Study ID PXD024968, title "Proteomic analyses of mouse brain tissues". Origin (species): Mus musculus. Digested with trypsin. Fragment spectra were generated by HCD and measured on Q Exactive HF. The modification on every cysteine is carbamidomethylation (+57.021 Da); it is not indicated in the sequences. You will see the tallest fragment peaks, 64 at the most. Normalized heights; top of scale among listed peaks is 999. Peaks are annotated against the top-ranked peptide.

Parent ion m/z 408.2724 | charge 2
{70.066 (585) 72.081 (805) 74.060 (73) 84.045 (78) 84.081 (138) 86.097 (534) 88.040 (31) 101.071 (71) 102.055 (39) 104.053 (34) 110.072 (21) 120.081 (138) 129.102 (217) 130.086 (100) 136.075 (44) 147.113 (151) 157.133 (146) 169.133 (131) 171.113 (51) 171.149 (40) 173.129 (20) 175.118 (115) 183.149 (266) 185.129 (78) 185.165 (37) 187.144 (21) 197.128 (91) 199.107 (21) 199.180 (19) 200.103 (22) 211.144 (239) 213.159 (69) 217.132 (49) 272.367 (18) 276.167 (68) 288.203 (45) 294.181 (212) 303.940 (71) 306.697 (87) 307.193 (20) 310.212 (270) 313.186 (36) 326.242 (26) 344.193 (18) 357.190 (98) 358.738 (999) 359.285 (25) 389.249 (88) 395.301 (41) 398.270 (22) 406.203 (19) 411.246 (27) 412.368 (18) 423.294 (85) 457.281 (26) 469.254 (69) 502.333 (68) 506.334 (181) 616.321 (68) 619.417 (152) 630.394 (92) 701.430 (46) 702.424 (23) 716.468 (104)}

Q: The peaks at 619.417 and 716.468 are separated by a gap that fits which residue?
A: The residue matching the gap of 97.051 is proline (P), residue mass 97.053.

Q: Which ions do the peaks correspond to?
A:
147.113 → y1
294.181 → y2
506.334 → y4
619.417 → y5
716.468 → y6
358.738 → y6^2+
197.128 → b2
310.212 → b3
129.102 → y1-H2O
130.086 → y1-NH3
169.133 → a2
183.149 → internal PL-CO
185.165 → internal LV-CO
211.144 → internal PL
213.159 → internal LV
326.242 → internal LVI
423.294 → internal PLVI
70.066 → imm. P
72.081 → imm. V
84.081 → imm. K-NH3
86.097 → imm. L/I
120.081 → imm. F

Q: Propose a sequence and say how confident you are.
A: VPLVIFK 0.98

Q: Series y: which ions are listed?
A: y1, y2, y4, y5 and y6.

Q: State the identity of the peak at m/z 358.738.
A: The ion y6^2+ gives the peak at m/z 358.738; it corresponds to the last 6 residues (PLVIFK), charge 2+.

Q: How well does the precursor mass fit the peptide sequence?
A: The deviation from the calculated m/z of 408.2731 is -1.7 ppm.